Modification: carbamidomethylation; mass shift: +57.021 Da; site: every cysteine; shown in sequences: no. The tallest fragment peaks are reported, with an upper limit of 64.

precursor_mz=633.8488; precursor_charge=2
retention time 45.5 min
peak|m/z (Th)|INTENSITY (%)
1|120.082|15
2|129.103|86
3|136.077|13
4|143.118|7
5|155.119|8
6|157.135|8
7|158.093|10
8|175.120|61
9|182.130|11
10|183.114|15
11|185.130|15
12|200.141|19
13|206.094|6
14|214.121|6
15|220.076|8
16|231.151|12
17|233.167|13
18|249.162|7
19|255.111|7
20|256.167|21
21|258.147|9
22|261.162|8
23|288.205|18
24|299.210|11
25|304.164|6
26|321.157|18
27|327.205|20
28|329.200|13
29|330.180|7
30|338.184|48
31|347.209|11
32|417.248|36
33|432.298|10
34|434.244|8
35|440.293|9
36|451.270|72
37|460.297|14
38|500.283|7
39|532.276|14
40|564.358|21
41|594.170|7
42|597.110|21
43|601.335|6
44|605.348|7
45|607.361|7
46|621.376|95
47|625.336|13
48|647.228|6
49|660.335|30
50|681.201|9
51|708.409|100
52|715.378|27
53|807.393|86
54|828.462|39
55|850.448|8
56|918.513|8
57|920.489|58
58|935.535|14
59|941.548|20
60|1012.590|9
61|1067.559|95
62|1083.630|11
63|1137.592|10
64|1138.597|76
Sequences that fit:
- KAFLFQDIER, secure, 99%
Mods: none
Explained intensity: 37%
Organism: Homo sapiens
Measured neutral mass: 1265.683 Da
What each peak is: y1 (175.12); y2 (304.16); y3 (417.25); y4 (532.28); y5 (660.34); y7 (920.49); y8 (1067.56); y9 (1138.60); b2 (200.14); b3 (347.21); b4 (460.30); b5 (607.36); b7 (850.45); y1-NH3 (158.09); b2-H2O (182.13); b2-NH3 (183.11); b3-H2O (329.20); b3-NH3 (330.18); a4 (432.30); precursor-NH3++ (625.34); internal FL-CO (233.17); internal FL (261.16); imm F (120.08)

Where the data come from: Sample: Homo sapiens. Dissociation method: HCD.